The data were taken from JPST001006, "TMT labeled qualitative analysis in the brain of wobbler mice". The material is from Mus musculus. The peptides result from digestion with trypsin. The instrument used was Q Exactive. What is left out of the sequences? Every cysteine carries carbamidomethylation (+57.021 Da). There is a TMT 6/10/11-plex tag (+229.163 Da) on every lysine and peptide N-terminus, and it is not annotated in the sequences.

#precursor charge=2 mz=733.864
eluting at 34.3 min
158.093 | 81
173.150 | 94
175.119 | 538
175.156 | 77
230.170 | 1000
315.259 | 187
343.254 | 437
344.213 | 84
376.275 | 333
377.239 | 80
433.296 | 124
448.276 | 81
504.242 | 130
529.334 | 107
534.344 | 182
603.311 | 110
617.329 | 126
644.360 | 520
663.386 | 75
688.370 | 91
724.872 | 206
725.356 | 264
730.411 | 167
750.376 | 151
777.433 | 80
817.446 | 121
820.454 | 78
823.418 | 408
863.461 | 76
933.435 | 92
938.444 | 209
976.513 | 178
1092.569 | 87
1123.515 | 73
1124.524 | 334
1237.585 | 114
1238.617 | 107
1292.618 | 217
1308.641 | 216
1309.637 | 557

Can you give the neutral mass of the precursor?
With 1.00728 as the proton mass, (m/z − 1.00728) × 2 = 1465.713 Da.

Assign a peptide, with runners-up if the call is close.
NCLLSLCSDR (prob. 99%)

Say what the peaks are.
230.170 → cleaved tag
175.119 → y1
725.356 → precursor-17^2
1292.618 → b9
730.411 → b4
504.242 → b2
617.329 → b3
817.446 → b5
344.213 → b1
158.093 → y1-17
1123.515 → y9
Likely also present: LWDCETGK (2+), giving y1 376.275, y2 433.296, b2 529.334, y3 534.344, b3 644.360, y4 663.386, y5 823.418, b5 933.435, y6 938.444, y7 1124.524